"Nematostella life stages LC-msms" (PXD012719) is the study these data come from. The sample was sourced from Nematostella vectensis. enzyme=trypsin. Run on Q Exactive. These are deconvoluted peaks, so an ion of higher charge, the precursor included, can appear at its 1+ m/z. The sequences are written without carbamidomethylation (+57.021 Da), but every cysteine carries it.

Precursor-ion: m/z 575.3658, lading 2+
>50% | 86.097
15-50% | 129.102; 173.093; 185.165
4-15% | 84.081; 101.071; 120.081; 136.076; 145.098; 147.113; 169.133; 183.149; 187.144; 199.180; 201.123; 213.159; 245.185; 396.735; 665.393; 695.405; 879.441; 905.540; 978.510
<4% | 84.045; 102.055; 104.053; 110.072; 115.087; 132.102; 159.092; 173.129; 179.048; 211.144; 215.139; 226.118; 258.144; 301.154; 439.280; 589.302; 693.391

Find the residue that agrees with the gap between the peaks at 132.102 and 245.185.
Peak-to-peak difference 113.083; matches leucine or isoleucine (L/I), residue mass 113.084.

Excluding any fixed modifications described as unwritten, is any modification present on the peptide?
No modifications to list.

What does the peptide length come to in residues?
Peptide length = 10 residues.

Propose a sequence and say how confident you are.
LVEKPQPILL [99%]

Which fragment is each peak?
132.102 [y1], 245.185 [y2], 213.159 [b2], 695.405 [b6], 396.735 [b7(2+)], 905.540 [b8], 185.165 [a2], 183.149 [PI-CO internal], 211.144 [PI internal], 226.118 [PQ internal], 258.144 [EK internal], 84.045 [imm E-H2O], 84.081 [imm K-NH3], 86.097 [imm L/I], 101.071 [imm Q], 102.055 [imm E]

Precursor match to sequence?
The calculated m/z equals 575.3657; accordingly, the error equals +0.1 ppm.